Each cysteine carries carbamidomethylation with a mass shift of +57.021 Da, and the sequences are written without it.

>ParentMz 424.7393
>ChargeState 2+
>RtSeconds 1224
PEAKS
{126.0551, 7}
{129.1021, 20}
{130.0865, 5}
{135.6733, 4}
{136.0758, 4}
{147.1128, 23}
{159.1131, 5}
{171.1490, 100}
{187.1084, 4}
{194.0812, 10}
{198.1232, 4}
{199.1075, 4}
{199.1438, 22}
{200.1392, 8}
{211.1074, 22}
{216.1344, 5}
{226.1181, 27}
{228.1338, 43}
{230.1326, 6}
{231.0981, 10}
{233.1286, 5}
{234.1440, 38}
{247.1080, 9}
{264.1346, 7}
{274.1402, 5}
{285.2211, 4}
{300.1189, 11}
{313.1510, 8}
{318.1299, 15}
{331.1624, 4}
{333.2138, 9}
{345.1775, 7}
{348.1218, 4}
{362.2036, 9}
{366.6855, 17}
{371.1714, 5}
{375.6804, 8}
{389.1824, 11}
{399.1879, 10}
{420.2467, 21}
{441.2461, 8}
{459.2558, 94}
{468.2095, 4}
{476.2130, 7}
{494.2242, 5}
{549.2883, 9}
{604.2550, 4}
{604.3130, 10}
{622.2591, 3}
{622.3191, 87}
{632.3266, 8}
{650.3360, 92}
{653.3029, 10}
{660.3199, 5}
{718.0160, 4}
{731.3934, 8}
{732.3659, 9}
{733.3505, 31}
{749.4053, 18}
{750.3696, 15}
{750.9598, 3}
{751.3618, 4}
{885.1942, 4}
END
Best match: VVTESVSK
Estimated probability: 99%
Modifications: none
Molecular formula: C36H65N9O14
Calculated mass: 847.4651 Da
Precursor mass error: -1.2 ppm
Matched intensity: 42%
Cleavages seen: 7 of 7
From protein: Protein ELYS isoform X1 (LOC113497343, A0A7E5VWF4)
Position in protein: 1751-1758
Organism: Trichoplusia ni
Fragment ions: 129.1021: y1-H2O+ | 130.0865: y1-NH3+ | 147.1128: y1+ | 171.1490: a2+ | 199.1438: b2+ | 216.1344: y2-H2O+ | 234.1440: y2+ | 274.1402: internal-SVS | 300.1189: internal-TES-H2O | 318.1299: internal-TES | 333.2138: y3+ | 420.2467: y4+ | 549.2883: y5+ | 632.3266: y6-H2O+ | 650.3360: y6+ | 731.3934: y7-H2O+ | 749.4053: y7+

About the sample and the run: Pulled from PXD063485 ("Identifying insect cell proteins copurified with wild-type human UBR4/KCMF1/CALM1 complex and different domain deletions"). Source species: Trichoplusia ni. Experimental condition: strain: High Five cells; material: purified recombinant human UBR4/KCMF1/CALM1 complex with copurified insect proteins; extract: HisTrap affinity and size-exclusion purification. Proteolytic enzyme: trypsin. Instrument: Orbitrap Exploris 480, HCD.